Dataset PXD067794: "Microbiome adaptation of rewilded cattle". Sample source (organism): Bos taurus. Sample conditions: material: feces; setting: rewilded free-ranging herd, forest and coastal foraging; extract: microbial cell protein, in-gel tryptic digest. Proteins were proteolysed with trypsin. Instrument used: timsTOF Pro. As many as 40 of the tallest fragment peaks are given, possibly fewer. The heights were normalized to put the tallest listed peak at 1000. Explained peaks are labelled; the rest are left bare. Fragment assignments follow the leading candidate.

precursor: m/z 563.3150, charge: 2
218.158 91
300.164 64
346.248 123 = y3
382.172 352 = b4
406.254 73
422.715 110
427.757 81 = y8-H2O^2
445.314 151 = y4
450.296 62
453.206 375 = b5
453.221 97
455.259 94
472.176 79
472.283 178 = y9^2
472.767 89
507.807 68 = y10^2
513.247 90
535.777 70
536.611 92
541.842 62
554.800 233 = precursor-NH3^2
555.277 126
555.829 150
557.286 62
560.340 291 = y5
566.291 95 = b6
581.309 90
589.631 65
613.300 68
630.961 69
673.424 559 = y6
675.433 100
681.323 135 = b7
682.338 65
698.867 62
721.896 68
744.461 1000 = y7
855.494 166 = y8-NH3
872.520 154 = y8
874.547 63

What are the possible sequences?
{"(-17.03)-QAAQALDVAKK": "99%"}

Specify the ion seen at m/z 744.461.
Peak m/z 744.461 -> y7: the last 7 residues (ALDVAKK), charge 1+.